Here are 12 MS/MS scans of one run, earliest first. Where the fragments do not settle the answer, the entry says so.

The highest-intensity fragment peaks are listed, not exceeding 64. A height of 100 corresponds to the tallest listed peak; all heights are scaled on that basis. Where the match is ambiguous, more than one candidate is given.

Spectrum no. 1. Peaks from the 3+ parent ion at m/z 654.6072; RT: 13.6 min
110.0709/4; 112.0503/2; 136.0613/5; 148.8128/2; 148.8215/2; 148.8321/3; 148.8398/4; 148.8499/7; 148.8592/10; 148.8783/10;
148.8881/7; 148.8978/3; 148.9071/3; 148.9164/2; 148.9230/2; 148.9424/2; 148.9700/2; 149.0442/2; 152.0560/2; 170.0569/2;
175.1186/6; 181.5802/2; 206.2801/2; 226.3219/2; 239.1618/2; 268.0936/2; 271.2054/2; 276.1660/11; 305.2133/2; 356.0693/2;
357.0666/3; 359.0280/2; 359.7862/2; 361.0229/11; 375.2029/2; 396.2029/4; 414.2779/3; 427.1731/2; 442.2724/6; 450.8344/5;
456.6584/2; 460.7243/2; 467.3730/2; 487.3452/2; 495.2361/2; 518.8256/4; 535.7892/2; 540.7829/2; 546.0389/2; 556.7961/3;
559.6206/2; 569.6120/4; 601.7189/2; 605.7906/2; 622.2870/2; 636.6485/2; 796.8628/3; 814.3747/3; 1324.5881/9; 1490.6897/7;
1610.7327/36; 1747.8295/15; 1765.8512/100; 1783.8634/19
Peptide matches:
- [+304.2071]-HHS[+79.9663]ES[+79.9663]EERTETR (0.90)
Molecular formula: C66[13C]7H119N23[15N]2O34P2
Share of listed intensity explained: 11%
Marked peaks: 110.0709 is immonium H; 175.1186 is y1; 276.1660 is y2; 305.2133 is intact tag; 396.2029 is y6++; 414.2779 is a1; 442.2724 is b1; 460.7243 is y7++; 495.2361 is y8-H3PO4++

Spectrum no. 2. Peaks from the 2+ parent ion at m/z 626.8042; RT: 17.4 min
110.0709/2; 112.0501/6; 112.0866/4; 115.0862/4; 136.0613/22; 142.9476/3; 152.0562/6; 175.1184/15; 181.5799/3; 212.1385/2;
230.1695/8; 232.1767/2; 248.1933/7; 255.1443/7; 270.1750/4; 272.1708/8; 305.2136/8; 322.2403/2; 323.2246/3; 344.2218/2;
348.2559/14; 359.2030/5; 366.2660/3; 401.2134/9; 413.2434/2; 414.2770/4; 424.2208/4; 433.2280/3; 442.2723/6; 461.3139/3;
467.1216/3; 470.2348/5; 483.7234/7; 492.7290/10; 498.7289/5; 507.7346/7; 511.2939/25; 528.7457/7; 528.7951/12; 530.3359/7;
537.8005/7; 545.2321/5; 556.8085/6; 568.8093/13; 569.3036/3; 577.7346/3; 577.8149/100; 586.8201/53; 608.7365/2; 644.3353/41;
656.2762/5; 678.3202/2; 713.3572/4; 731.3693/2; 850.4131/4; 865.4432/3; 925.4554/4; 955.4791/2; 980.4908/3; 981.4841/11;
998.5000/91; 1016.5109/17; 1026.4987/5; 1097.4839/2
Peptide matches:
- [+304.2071]-HS[+79.9663]PSTSPR (0.99)
Molecular formula: C43[13C]7H83N14[15N]2O19P
Share of listed intensity explained: 35%
Marked peaks: 110.0709 is immonium H; 112.0866 is immonium R-NH3; 175.1184 is y1; 255.1443 is y2-NH3; 272.1708 is y2; 305.2136 is intact tag; 359.2030 is y3; 414.2770 is a1; 442.2723 is b1; 511.2939 is b2-H3PO4; 577.8149 is precursor-H3PO4++; 644.3353 is y6; 713.3572 is y7-H3PO4

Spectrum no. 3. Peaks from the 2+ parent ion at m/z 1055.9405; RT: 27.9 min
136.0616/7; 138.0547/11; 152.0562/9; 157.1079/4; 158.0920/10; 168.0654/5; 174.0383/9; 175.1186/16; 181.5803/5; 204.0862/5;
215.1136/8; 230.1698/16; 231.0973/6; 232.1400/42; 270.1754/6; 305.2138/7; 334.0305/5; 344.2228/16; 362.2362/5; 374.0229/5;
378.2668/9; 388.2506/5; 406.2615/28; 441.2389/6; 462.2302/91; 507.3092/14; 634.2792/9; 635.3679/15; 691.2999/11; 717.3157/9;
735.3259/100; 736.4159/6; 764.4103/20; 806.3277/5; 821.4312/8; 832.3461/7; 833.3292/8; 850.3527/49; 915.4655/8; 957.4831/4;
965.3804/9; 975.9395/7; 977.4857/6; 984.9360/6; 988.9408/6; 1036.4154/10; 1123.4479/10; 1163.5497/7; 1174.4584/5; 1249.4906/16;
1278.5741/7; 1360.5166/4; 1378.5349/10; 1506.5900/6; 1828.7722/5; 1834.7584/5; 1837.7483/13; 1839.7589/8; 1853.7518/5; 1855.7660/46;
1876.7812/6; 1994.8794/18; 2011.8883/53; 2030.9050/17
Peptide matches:
- [+304.2071]-TTQEGS[+79.9663]SADDTGDTEGR (0.95)
- [+304.2071]-TTQEGSS[+79.9663]ADDTGDTEGR (0.05)
The fragments leave the site open.
Molecular formula: C72[13C]7H129N22[15N]2O41P
Share of listed intensity explained: 61%
Marked peaks for the first candidate: 157.1079 is y1-H2O; 158.0920 is y1-NH3; 175.1186 is y1; 215.1136 is y2-NH3; 231.0973 is internal-TE; 232.1400 is y2; 305.2138 is intact tag; 378.2668 is a1; 406.2615 is b1; 462.2302 is y4; 507.3092 is b2; 634.2792 is y6; 635.3679 is b3; 717.3157 is y7-H2O; 735.3259 is y7; 736.4159 is a4; 764.4103 is b4; 821.4312 is b5; 832.3461 is y8-H2O; 833.3292 is y8-NH3; 850.3527 is y8; 965.3804 is y9; 977.4857 is b7-H3PO4; 1036.4154 is y10; 1123.4479 is y11; 1163.5497 is b9-H3PO4; 1249.4906 is y13-H3PO4; 1278.5741 is b10-H3PO4; 1378.5349 is y14-H3PO4; 1506.5900 is y15-H3PO4

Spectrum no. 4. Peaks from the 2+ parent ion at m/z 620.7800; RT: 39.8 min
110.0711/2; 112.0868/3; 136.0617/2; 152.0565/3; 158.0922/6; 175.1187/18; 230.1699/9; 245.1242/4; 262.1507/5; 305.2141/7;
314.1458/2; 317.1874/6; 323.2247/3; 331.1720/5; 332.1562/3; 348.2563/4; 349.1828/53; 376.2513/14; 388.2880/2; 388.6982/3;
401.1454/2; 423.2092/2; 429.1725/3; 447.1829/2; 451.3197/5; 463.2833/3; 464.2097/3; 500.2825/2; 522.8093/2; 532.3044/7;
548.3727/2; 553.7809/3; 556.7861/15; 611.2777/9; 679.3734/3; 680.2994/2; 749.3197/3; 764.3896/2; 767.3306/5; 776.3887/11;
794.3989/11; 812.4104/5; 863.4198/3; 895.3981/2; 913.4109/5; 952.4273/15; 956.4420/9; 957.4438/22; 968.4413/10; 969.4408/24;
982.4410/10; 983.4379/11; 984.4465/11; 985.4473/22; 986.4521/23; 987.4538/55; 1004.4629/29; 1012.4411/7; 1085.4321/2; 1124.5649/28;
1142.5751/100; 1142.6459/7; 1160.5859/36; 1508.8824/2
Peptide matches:
- [+304.2071]-ASS[+79.9663]FDSSR (0.98)
Molecular formula: C42[13C]7H79N12[15N]2O21P
Share of listed intensity explained: 24%
Marked peaks: 112.0868 is immonium R-NH3; 158.0922 is y1-NH3; 175.1187 is y1; 245.1242 is y2-NH3; 262.1507 is y2; 305.2141 is intact tag; 331.1720 is y3-H2O; 332.1562 is y3-NH3; 348.2563 is a1; 349.1828 is y3; 376.2513 is b1; 447.1829 is y4-NH3; 463.2833 is b2; 464.2097 is y4; 532.3044 is b3-H3PO4; 611.2777 is y5; 679.3734 is b4-H3PO4; 680.2994 is y6-H3PO4; 767.3306 is y7-H3PO4; 794.3989 is b5-H3PO4

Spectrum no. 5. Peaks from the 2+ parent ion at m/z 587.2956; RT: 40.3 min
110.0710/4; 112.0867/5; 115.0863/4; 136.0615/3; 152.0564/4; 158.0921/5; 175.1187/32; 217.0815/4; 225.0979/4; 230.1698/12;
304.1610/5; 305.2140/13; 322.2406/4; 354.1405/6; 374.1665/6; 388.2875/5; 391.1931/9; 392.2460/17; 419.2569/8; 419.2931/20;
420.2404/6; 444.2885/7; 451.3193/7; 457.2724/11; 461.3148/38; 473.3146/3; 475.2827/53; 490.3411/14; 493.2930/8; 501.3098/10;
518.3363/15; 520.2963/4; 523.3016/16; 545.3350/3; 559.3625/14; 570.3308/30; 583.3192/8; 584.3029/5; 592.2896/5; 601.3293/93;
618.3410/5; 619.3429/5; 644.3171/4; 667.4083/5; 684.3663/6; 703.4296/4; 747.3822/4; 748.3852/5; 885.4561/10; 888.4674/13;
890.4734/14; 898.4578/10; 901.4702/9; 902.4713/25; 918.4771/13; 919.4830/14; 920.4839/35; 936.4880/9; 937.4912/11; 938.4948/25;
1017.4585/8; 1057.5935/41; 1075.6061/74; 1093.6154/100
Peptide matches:
- [+304.2071]-ST[+79.9663]PLSER (0.98)
Molecular formula: C40[13C]7H82N11[15N]2O19P
Share of listed intensity explained: 27%
Marked peaks: 112.0867 is immonium R-NH3; 158.0921 is y1-NH3; 175.1187 is y1; 304.1610 is y2; 305.2140 is intact tag; 374.1665 is y3-NH3; 391.1931 is y3; 392.2460 is b1; 475.2827 is b2-H3PO4; 583.3192 is y5-H2O; 584.3029 is y5-NH3; 601.3293 is y5; 684.3663 is y6-H3PO4

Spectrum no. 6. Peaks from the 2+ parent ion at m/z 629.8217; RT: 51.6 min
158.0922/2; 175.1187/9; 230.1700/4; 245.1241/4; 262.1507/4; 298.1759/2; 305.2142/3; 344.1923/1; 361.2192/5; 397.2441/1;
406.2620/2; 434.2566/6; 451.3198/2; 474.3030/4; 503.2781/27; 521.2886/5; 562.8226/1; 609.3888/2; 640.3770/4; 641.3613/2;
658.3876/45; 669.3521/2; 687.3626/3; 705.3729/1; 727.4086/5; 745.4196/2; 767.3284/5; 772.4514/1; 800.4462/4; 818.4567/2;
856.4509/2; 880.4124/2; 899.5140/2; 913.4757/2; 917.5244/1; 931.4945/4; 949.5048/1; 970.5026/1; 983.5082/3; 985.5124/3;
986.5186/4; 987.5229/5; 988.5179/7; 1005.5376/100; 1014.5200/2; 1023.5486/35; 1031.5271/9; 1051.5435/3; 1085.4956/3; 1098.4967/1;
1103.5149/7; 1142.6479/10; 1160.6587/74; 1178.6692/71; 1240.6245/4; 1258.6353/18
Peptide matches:
- [+304.2071]-ES[+79.9663]PSLVSR (0.99)
Molecular formula: C44[13C]7H89N12[15N]2O20P
Share of listed intensity explained: 30%
Marked peaks: 158.0922 is y1-NH3; 175.1187 is y1; 245.1241 is y2-NH3; 262.1507 is y2; 298.1759 is internal-PSL; 305.2142 is intact tag; 344.1923 is y3-NH3; 361.2192 is y3; 397.2441 is internal-PSLV; 406.2620 is a1; 434.2566 is b1; 474.3030 is y4; 503.2781 is b2-H3PO4; 640.3770 is y6-H2O; 641.3613 is y6-NH3; 658.3876 is y6; 687.3626 is b4-H3PO4; 727.4086 is y7-H3PO4; 767.3284 is b4-H2O; 800.4462 is b5-H3PO4; 880.4124 is b5-H2O; 899.5140 is b6-H3PO4; 1258.6353 is precursor

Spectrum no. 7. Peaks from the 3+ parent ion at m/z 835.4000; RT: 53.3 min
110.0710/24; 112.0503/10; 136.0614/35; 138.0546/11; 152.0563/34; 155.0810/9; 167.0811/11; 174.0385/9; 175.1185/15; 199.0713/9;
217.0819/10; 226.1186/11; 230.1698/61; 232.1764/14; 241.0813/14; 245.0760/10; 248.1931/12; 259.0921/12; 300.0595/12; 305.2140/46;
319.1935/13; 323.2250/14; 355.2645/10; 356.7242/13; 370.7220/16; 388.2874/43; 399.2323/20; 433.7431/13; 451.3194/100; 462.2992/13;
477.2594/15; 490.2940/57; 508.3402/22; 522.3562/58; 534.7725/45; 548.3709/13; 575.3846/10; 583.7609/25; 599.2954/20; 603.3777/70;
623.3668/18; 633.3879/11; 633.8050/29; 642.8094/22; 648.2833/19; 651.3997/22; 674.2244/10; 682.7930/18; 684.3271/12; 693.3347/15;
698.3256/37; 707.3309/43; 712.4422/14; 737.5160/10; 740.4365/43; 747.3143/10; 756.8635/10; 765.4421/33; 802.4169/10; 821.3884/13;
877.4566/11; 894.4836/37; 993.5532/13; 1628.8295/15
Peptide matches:
- [+304.2071]-GQLHGS[+79.9663]SDESEVENEAK[+304.2071] (0.90)
- [+304.2071]-GQLHGSS[+79.9663]DESEVENEAK[+304.2071] (0.05)
The fragments leave the site open.
Molecular formula: C88[13C]14H165N24[15N]4O42P
Share of listed intensity explained: 61%
Marked peaks for the first candidate: 110.0710 is immonium H; 199.0713 is internal-ES-H2O; 217.0819 is internal-ES; 245.0760 is internal-DE; 305.2140 is intact tag; 370.7220 is b4++; 399.2323 is b5++; 433.7431 is b6-H3PO4++; 451.3194 is y1; 462.2992 is a2; 477.2594 is b7-H3PO4++; 490.2940 is b2; 522.3562 is y2; 534.7725 is b8-H3PO4++; 575.3846 is a3; 583.7609 is b8++; 599.2954 is b9-H3PO4++; 603.3777 is b3; 633.3879 is y3-H2O; 642.8094 is b10-H3PO4++; 648.2833 is b9++; 651.3997 is y3; 682.7930 is b10-H2O++; 707.3309 is b11-H3PO4++; 712.4422 is a4; 740.4365 is b4; 747.3143 is b11-H2O++; 756.8635 is b12-H3PO4++; 765.4421 is y4; 821.3884 is b13-H3PO4++; 877.4566 is y5-NH3; 894.4836 is y5; 993.5532 is y6

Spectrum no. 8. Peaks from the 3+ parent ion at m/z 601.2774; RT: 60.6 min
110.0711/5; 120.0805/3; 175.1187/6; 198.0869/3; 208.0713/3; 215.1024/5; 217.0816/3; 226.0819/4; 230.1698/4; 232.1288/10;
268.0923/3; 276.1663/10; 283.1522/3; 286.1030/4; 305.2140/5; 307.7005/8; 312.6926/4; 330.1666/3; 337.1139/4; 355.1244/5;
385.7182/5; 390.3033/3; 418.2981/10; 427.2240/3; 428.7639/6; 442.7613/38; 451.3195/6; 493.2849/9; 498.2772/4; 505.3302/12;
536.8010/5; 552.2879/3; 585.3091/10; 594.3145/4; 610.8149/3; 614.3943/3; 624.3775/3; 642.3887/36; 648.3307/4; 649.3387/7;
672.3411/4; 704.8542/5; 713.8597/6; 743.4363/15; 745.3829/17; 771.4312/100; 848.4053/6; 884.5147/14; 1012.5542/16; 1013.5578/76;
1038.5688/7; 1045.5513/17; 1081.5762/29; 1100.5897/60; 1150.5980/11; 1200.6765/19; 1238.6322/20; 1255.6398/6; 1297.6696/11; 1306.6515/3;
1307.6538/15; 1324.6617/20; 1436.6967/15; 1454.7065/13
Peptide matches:
- [+304.2071]-ISHELESSSS[+79.9663]EVN (0.45)
- [+304.2071]-ISHELESSS[+79.9663]SEVN (0.35)
- [+304.2071]-ISHELESS[+79.9663]SSEVN (0.15)
The fragments leave the site open.
Marked peaks for the first candidate: 110.0711 is immonium H; 215.1024 is y2-NH3; 217.0816 is internal-ES; 232.1288 is y2; 305.2140 is intact tag; 312.6926 is b3-H2O++; 330.1666 is internal-LES; 390.3033 is a1; 418.2981 is b1; 442.7613 is b5++; 498.2772 is b6-H2O++; 505.3302 is b2; 585.3091 is b8-H2O++; 594.3145 is b8++; 614.3943 is a3; 624.3775 is b3-H2O; 642.3887 is b3; 672.3411 is b10-H3PO4++; 743.4363 is a4; 771.4312 is b4; 884.5147 is b5; 1013.5578 is b6; 1100.5897 is b7

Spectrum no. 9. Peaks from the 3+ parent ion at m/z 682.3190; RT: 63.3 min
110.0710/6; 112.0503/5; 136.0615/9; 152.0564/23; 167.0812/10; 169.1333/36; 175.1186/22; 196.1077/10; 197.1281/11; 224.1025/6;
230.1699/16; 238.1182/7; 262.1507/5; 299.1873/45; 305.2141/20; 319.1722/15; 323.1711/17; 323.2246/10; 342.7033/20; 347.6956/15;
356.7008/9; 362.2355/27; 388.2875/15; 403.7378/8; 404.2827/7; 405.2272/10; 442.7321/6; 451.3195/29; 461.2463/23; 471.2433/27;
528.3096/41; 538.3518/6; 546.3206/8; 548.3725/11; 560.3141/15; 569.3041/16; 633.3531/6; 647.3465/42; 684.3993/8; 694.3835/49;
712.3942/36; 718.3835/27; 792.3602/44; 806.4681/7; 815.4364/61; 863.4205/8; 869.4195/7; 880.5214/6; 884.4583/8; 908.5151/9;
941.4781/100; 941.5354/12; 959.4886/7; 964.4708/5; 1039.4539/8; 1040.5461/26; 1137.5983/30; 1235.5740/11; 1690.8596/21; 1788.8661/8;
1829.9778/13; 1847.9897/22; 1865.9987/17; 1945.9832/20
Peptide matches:
- [+304.2071]-GPS[+79.9663]PSPVGS[+79.9663]PASVAQSR (0.55)
- [+304.2071]-GPSPS[+79.9663]PVGS[+79.9663]PASVAQSR (0.45)
The fragments leave the site open.
Marked peaks for the first candidate: 169.1333 is internal-PV-CO; 175.1186 is y1; 197.1281 is internal-PV; 262.1507 is y2; 305.2141 is intact tag; 362.2355 is b1; 442.7321 is y9-H3PO4++; 461.2463 is y4; 471.2433 is y10-H3PO4++; 528.3096 is b3-H3PO4; 560.3141 is y5; 569.3041 is y12-H3PO4++; 647.3465 is y6; 712.3942 is b5-H3PO4; 718.3835 is y7; 792.3602 is b5-H2O; 815.4364 is y8; 884.4583 is y9-H3PO4; 908.5151 is b7-H3PO4; 941.4781 is y10-H3PO4; 1039.4539 is y10; 1040.5461 is y11-H3PO4; 1137.5983 is y12-H3PO4; 1235.5740 is y12

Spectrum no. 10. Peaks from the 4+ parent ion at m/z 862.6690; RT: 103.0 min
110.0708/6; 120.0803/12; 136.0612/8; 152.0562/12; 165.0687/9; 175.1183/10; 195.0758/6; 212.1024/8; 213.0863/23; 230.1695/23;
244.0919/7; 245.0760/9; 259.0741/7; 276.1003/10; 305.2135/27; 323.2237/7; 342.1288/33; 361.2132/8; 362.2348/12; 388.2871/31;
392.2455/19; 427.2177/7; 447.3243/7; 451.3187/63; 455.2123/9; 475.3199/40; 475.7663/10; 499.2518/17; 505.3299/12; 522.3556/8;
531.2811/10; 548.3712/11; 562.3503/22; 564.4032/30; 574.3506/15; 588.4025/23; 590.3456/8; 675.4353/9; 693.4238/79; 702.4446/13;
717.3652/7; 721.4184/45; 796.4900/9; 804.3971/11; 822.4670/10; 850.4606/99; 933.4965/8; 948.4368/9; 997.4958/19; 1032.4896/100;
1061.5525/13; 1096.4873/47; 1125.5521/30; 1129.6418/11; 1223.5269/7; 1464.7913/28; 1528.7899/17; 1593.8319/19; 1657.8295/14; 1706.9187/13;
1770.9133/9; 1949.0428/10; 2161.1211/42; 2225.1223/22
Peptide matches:
- [+304.2071]-SLS[+79.9663]FEM[+15.9949]QPDELLEK[+304.2071]PMSPM[+15.9949]QYAR (0.70)
- [+304.2071]-SLS[+79.9663]FEM[+15.9949]QPDELLEK[+304.2071]PM[+15.9949]SPMQYAR (0.30)
The fragments leave the site open.
Marked peaks for the first candidate: 120.0803 is immonium F; 175.1183 is y1; 305.2135 is intact tag; 342.1288 is internal-PDE; 392.2455 is b1; 455.2123 is internal-PDEL; 505.3299 is b2; 574.3506 is b3-H3PO4; 675.4353 is internal-LEK[+304.2071]; 717.3652 is y6-CH4SO; 721.4184 is b4-H3PO4; 804.3971 is y7-CH4SO; 850.4606 is b5-H3PO4; 933.4965 is y13-H2O++; 948.4368 is b5; 997.4958 is b6-H3PO4; 1032.4896 is y9-CH4SO; 1096.4873 is y9; 1125.5521 is b7-H3PO4; 1223.5269 is b7; 1464.7913 is y10-CH4SO; 1528.7899 is y10; 1593.8319 is y11-CH4SO; 1657.8295 is y11; 1706.9187 is y12-CH4SO; 1770.9133 is y12; 1949.0428 is y14-CH4SO; 2161.1211 is y16-CH4SO; 2225.1223 is y16

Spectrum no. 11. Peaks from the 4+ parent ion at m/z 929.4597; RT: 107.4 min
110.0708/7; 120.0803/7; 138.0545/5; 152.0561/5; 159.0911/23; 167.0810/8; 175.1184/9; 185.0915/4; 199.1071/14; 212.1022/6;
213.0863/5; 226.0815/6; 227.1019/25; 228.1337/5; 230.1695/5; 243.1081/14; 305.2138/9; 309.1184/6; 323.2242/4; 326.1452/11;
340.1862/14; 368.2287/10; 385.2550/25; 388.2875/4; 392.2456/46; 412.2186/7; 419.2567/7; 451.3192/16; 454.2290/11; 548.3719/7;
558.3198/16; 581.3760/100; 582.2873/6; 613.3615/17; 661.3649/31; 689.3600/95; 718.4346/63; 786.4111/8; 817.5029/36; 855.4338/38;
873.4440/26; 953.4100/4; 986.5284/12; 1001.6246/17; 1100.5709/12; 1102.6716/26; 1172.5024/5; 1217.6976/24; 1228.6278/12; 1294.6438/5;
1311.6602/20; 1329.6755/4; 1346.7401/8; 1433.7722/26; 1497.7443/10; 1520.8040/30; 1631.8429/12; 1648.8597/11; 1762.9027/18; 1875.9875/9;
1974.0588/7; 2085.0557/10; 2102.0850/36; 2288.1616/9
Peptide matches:
- [+304.2071]-SPS[+79.9663]MPSLNQTWPELNQSSEDTAIVHPVPIR (0.98)
Molecular formula: C153[13C]7H254N41[15N]2O54PS
Share of listed intensity explained: 79%
Marked peaks: 110.0708 is immonium H; 159.0911 is immonium W; 167.0810 is internal-PS-H2O; 175.1184 is y1; 185.0915 is internal-PS; 199.1071 is internal-PE-CO; 227.1019 is internal-PE; 228.1337 is internal-LN; 243.1081 is internal-NQ; 305.2138 is intact tag; 340.1862 is internal-PEL; 368.2287 is y10+++; 385.2550 is y3; 392.2456 is b1; 412.2186 is internal-PSLN; 454.2290 is internal-PELN; 558.3198 is b3-H3PO4; 581.3760 is y5; 582.2873 is internal-PELNQ; 689.3600 is b4-H3PO4; 718.4346 is y6; 786.4111 is b5-H3PO4; 817.5029 is y7; 873.4440 is b6-H3PO4; 953.4100 is b6-H2O; 986.5284 is b7-H3PO4; 1001.6246 is y9; 1100.5709 is b8-H3PO4; 1102.6716 is y10; 1217.6976 is y11; 1228.6278 is b9-H3PO4; 1329.6755 is b10-H3PO4; 1346.7401 is y12; 1433.7722 is y13; 1520.8040 is y14; 1631.8429 is y15-NH3; 1648.8597 is y15; 1762.9027 is y16; 1875.9875 is y17; 2085.0557 is y19-NH3; 2102.0850 is y19; 2288.1616 is y20

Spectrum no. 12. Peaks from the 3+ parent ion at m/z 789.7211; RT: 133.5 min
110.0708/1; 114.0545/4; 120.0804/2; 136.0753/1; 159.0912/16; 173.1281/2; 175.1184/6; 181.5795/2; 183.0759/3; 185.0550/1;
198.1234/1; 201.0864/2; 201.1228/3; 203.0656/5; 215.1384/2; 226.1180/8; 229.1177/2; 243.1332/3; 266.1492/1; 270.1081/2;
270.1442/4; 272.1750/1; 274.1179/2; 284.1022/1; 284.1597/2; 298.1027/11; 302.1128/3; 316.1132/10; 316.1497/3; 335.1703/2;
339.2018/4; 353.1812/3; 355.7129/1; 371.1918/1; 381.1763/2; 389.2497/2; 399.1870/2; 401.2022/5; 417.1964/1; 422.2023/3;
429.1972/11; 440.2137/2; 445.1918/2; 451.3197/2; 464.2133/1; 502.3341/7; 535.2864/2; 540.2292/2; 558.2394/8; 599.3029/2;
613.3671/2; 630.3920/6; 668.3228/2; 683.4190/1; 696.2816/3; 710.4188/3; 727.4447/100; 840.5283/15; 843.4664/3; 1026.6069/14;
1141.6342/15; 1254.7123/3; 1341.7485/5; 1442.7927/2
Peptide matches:
- [+42.0106]-ASDLESS[+79.9663]LTSIDWLPQLTLR (0.60)
- [+42.0106]-ASDLES[+79.9663]SLTSIDWLPQLTLR (0.30)
The fragments leave the site open.
Marked peaks for the first candidate: 114.0545 is b1; 159.0912 is immonium W; 173.1281 is internal-SI-CO; 175.1184 is y1; 183.0759 is b2-H2O; 185.0550 is internal-SD-H2O; 198.1234 is internal-PQ-CO; 201.0864 is b2; 201.1228 is internal-SI; 203.0656 is internal-SD; 215.1384 is internal-LT; 226.1180 is internal-PQ; 229.1177 is internal-DL; 243.1332 is internal-LE; 274.1179 is internal-DW-CO; 298.1027 is b3-H2O; 302.1128 is internal-DW; 316.1132 is b3; 316.1497 is internal-SDL; 339.2018 is internal-LPQ; 355.7129 is y6-NH3++; 389.2497 is y3; 401.2022 is a4; 417.1964 is internal-TSID; 429.1972 is b4; 445.1918 is internal-SDLE; 502.3341 is y4; 540.2292 is b5-H2O; 558.2394 is b5; 613.3671 is y5-NH3; 630.3920 is y5; 710.4188 is y6-NH3; 727.4447 is y6; 840.5283 is y7; 1026.6069 is y8; 1141.6342 is y9; 1254.7123 is y10; 1341.7485 is y11; 1442.7927 is y12

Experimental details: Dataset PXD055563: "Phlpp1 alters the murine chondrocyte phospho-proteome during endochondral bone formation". Source organism: Mus musculus. Conditions of this sample: material: chondrocytes; extract: phosphopeptide enriched (Fe-NTA); fraction: 08. The enzyme used for digestion was trypsin. Measurements were performed with Orbitrap Fusion Lumos as the instrument.